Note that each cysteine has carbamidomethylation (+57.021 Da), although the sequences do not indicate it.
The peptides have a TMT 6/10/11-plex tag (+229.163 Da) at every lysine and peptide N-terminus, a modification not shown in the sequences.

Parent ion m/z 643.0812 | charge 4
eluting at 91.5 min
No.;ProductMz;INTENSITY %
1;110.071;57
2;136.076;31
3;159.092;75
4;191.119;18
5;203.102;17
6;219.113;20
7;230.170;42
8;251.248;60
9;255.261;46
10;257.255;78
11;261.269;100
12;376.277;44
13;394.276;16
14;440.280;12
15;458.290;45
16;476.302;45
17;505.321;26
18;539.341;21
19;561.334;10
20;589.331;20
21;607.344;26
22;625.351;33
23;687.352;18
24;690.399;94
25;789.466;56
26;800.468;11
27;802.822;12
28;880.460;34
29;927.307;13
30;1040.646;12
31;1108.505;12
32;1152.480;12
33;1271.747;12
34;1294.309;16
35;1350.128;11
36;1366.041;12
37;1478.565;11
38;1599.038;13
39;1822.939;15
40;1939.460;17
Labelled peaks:
110.071 immonium H
159.092 immonium W
230.170 intact tag
376.277 y1
505.321 y2
687.352 b5
690.399 y4
789.466 y5
Top candidate: GEGVDEGRGEHEWIVGQEK
How sure: 0.90
Modifications: only the fixed ones
Share of listed intensity explained: 34%
Cleavages seen: 5 of 18
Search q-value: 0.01
From protein: EH domain-containing protein 1 (MGAL_10B084534, A0A8B6D865)
Location: 504-522
Taxon: Mytilus galloprovincialis
Measured neutral mass: 2568.296 Da
Residues whose order the peaks leave open: G1-D5, E6-I14, G16-Q17

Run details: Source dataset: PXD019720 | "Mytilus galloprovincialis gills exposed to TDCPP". Species: Mytilus galloprovincialis. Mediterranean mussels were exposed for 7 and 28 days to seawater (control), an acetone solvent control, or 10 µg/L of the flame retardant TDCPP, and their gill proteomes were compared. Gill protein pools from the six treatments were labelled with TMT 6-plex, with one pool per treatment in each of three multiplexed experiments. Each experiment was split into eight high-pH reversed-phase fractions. Experimental condition: run type: fraction series; material: gills; mixed conditions: control, solvent control (acetone) and TDCPP 10 µg/L at 7 and 28 days; extract: high pH reversed-phase peptide fraction; fraction: fraction 2. The sample was digested using trypsin. The measurements were made on LTQ Orbitrap Elite.